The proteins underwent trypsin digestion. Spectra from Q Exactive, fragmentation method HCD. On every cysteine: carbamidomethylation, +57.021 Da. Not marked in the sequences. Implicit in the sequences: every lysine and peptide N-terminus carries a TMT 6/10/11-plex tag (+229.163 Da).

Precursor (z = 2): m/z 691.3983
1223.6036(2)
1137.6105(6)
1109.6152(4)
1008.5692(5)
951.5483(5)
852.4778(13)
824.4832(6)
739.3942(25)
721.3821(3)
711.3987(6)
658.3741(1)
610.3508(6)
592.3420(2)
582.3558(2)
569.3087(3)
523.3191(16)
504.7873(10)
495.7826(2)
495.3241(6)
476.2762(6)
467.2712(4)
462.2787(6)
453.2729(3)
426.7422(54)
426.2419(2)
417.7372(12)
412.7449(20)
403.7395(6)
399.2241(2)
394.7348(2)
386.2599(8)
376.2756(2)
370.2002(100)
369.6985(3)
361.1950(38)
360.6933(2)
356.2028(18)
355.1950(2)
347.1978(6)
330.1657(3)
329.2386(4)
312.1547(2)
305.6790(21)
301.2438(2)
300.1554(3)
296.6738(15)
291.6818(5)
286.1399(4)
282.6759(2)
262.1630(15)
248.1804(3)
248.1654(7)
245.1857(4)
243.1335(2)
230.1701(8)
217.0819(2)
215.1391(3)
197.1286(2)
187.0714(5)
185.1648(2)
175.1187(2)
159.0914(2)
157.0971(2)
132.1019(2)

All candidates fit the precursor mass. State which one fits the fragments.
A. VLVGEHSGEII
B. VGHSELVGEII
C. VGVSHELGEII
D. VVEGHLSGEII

B: VGHSELVGEII.

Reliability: 0.99
Fragment ions: {"y(1)": 132.1019, "internal-VG": 157.0971, "internal-GE": 187.0714, "internal-EL-CO": 215.1391, "internal-SE": 217.0819, "whole tag": 230.1701, "internal-EL": 243.1335, "y(2)": 245.1857, "internal-VGE": 286.1399, "internal-GEI": 300.1554, "a(1)": 301.2438, "internal-SEL-H2O": 312.1547, "b(1)": 329.2386, "internal-SEL": 330.1657, "b(5)-H2O^2": 361.1950, "b(5)^2": 370.2002, "b(2)": 386.2599, "internal-ELVG": 399.2241, "b(6)-H2O^2": 417.7372, "b(6)^2": 426.7422, "b(7)-H2O^2": 467.2712, "b(7)^2": 476.2762, "a(3)": 495.3241, "b(8)-H2O^2": 495.7826, "b(8)^2": 504.7873, "b(3)": 523.3191, "b(9)^2": 569.3087, "a(4)": 582.3558, "b(4)-H2O": 592.3420, "b(4)": 610.3508, "a(5)": 711.3987, "b(5)-H2O": 721.3821, "b(5)": 739.3942, "a(6)": 824.4832, "b(6)": 852.4778, "b(7)": 951.5483, "b(8)": 1008.5692, "a(9)": 1109.6152, "b(9)": 1137.6105}